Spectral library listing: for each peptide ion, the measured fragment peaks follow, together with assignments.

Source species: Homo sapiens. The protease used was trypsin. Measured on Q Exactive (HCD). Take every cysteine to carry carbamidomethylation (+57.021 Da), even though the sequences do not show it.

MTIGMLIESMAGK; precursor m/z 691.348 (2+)
ion at 104.053, 89 (imm M)
ion at 110.072, 10
ion at 112.076, 13
ion at 120.081, 67
ion at 129.102, 21 (y1-18)
ion at 147.112, 20 (y1)
ion at 160.079, 100
ion at 171.112, 11 (internal IG)
ion at 185.165, 9
ion at 187.144, 42 (internal TI-28)
ion at 189.069, 12 (internal GM)
ion at 199.180, 19 (internal LI-28)
ion at 204.134, 30 (y2)
ion at 205.100, 74 (a2)
ion at 215.085, 80 (b2-18)
ion at 215.139, 12 (internal TI)
ion at 227.175, 14 (internal LI)
ion at 233.095, 73 (b2)
ion at 257.132, 11
ion at 272.159, 18 (internal TIG)
ion at 275.171, 36 (y3)
ion at 302.153, 42 (internal IGM)
ion at 303.176, 13
ion at 328.166, 21 (b3-18)
ion at 330.110, 10
ion at 385.191, 16 (b4-18)
ion at 403.202, 17 (b4)
ion at 406.211, 27 (y4)
ion at 415.237, 14 (internal IGML)
ion at 458.238, 11
ion at 493.242, 56 (y5)
ion at 498.277, 12
ion at 604.276, 11 (y6-18)
ion at 622.284, 55 (y6)
ion at 735.368, 73 (y7)
ion at 848.449, 53 (y8)
ion at 920.426, 9
ion at 979.488, 23 (y9)
ion at 1036.516, 86 (y10)
ion at 1149.597, 25 (y11)
P(correct): 99%

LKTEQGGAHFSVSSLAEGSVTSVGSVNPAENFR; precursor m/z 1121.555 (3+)
ion at 110.071, 10 (imm H)
ion at 129.102, 41
ion at 138.054, 13
ion at 175.119, 12 (y1)
ion at 201.123, 10 (internal SL)
ion at 242.186, 10 (b2)
ion at 322.186, 11 (y2)
ion at 436.230, 20 (y3)
ion at 533.288, 13
ion at 565.272, 9 (y4)
ion at 706.351, 11 (b14-18(2+))
ion at 716.336, 8 (y6-17)
ion at 733.360, 62 (y6)
ion at 757.894, 8
ion at 763.392, 10 (b15-17(2+))
ion at 807.415, 16 (b16(2+))
ion at 847.401, 49 (y7)
ion at 871.935, 11 (b17(2+))
ion at 900.457, 17 (b18(2+))
ion at 901.448, 9
ion at 922.458, 8 (b9)
ion at 934.958, 20 (b19-18(2+))
ion at 943.960, 12 (b19(2+))
ion at 946.479, 13 (y8)
ion at 947.468, 11
ion at 984.480, 12 (b20-18(2+))
ion at 993.485, 9 (b20(2+))
ion at 1033.506, 28 (y9)
ion at 1044.522, 10
ion at 1069.537, 14 (b10)
ion at 1070.022, 8
ion at 1079.020, 8 (b22-17(2+))
ion at 1090.525, 100 (y10)
ion at 1189.590, 26 (y11)
ion at 1255.607, 9
ion at 1276.628, 29 (y12)
ion at 1377.669, 45 (y13)
ion at 1379.656, 12
ion at 1476.720, 9 (y14)
ion at 1620.756, 9
P(correct): 98%

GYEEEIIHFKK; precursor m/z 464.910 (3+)
ion at 102.055, 17 (imm E)
ion at 110.071, 24 (imm H)
ion at 120.081, 23 (imm F)
ion at 125.071, 5
ion at 129.102, 21 (y1-18)
ion at 130.086, 9 (y1-17)
ion at 136.076, 100 (imm Y)
ion at 137.116, 36
ion at 147.112, 13 (y1)
ion at 173.128, 5
ion at 185.127, 6
ion at 193.097, 78 (a2)
ion at 195.076, 5
ion at 221.092, 7 (b2)
ion at 223.155, 6 (internal IH-28)
ion at 231.097, 10 (internal EE-28)
ion at 236.613, 6
ion at 241.081, 12 (internal EE-18)
ion at 242.148, 17
ion at 244.165, 13
ion at 251.150, 8 (internal IH)
ion at 256.144, 9
ion at 259.092, 8 (internal EE)
ion at 275.207, 5 (y2)
ion at 276.170, 7 (internal FK)
ion at 284.139, 17
ion at 285.135, 12 (internal HF)
ion at 357.175, 7
ion at 361.026, 5
ion at 370.124, 6
ion at 398.218, 5 (internal IHF)
ion at 422.275, 9 (y3)
ion at 472.219, 6
ion at 485.233, 5
ion at 559.334, 13 (y4)
ion at 572.339, 9
ion at 596.266, 6
ion at 613.291, 5
ion at 651.348, 6
ion at 672.419, 9 (y5)
P(correct): 99%

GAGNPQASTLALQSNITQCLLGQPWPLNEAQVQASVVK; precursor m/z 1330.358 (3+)
ion at 101.071, 17 (a2)
ion at 125.071, 15
ion at 147.113, 16 (y1)
ion at 183.149, 14
ion at 186.087, 16 (b3)
ion at 226.119, 26 (internal PQ)
ion at 246.181, 19 (y2)
ion at 256.145, 67 (internal PW-28)
ion at 274.121, 23 (internal CL)
ion at 284.139, 56 (internal PW)
ion at 297.155, 19 (internal PQA)
ion at 299.135, 16
ion at 300.130, 24 (b4)
ion at 325.187, 18 (internal PLN)
ion at 432.281, 19 (y4)
ion at 503.318, 20 (y5)
ion at 525.247, 14 (b6)
ion at 579.252, 21 (b7-17)
ion at 596.276, 18 (b7)
ion at 631.377, 35 (y6)
ion at 653.323, 17 (internal PLNEAQ)
ion at 691.882, 31 (y13(2+))
ion at 692.386, 37 (y13(2+) isotope)
ion at 730.442, 17 (y7)
ion at 752.388, 16
ion at 762.394, 21
ion at 833.447, 30 (y15(2+))
ion at 858.502, 17 (y8)
ion at 897.447, 18 (b10)
ion at 929.529, 24 (y9)
ion at 951.456, 15 (b11-17)
ion at 968.475, 22 (b11)
ion at 1058.559, 19
ion at 1081.563, 23 (b12)
ion at 1172.629, 29 (y11)
ion at 1173.607, 16
ion at 1209.615, 14 (b13)
ion at 1382.760, 100 (y13)
ion at 1523.769, 14 (b16)
ion at 1665.887, 62 (y15)
P(correct): 99%

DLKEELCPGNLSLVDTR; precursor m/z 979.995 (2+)
ion at 102.055, 5 (imm E)
ion at 120.080, 7
ion at 129.102, 89
ion at 131.082, 9
ion at 133.043, 5 (imm C(cam))
ion at 137.116, 7
ion at 159.076, 13
ion at 175.119, 10 (y1)
ion at 201.122, 14 (a2)
ion at 240.133, 7
ion at 244.164, 8
ion at 276.166, 100 (y2)
ion at 331.196, 6
ion at 339.203, 7 (b3-18)
ion at 391.192, 8 (y3)
ion at 468.242, 11 (b4-18)
ion at 486.255, 20 (b4)
ion at 490.259, 5 (y4)
ion at 500.271, 8 (internal LKEE)
ion at 572.324, 5
ion at 615.294, 17 (b5)
ion at 660.298, 10
ion at 690.376, 11 (y6)
ion at 700.381, 5 (a6)
ion at 728.382, 12 (b6)
ion at 740.415, 31
ion at 803.458, 6 (y7)
ion at 865.942, 8 (y15(2+))
ion at 866.432, 5
ion at 888.411, 9 (b7)
ion at 974.520, 7 (y9)
ion at 1071.574, 88 (y10)
ion at 1117.608, 5
ion at 1231.605, 38 (y11)
ion at 1344.694, 16 (y12)
ion at 1346.663, 5
ion at 1473.738, 15 (y13)
ion at 1475.710, 5
ion at 1602.781, 13 (y14)
ion at 1604.756, 6
P(correct): 99%

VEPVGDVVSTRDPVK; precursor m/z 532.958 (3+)
ion at 102.055, 21 (imm E)
ion at 120.081, 8
ion at 129.102, 20 (y1-18)
ion at 130.086, 24 (y1-17)
ion at 136.076, 16
ion at 143.118, 11
ion at 147.113, 37 (y1)
ion at 169.133, 100 (internal PV-28)
ion at 183.113, 7
ion at 197.128, 34 (internal PV)
ion at 201.123, 70 (a2)
ion at 229.118, 33 (b2)
ion at 246.180, 6 (y2)
ion at 249.159, 8
ion at 254.149, 7 (internal PVG)
ion at 272.123, 18 (internal VGD)
ion at 343.233, 37 (y3)
ion at 357.207, 15
ion at 369.176, 25 (internal PVGD)
ion at 371.192, 6 (internal VGDV)
ion at 413.749, 15
ion at 440.251, 8 (y4-18)
ion at 456.919, 7 (y13(3+))
ion at 468.245, 9 (internal PVGDV)
ion at 500.791, 6 (y9(2+))
ion at 513.763, 10
ion at 559.281, 7
ion at 586.815, 23 (y11(2+))
ion at 636.349, 12 (y12(2+))
ion at 658.350, 7
ion at 684.875, 13 (y13(2+))
ion at 685.377, 13 (y13(2+) isotope)
ion at 789.371, 10
ion at 802.439, 24 (y7)
ion at 830.397, 22
ion at 901.508, 22 (y8)
ion at 929.468, 8
ion at 1000.576, 10 (y9)
ion at 1026.517, 17
ion at 1172.622, 21 (y11)
P(correct): 99%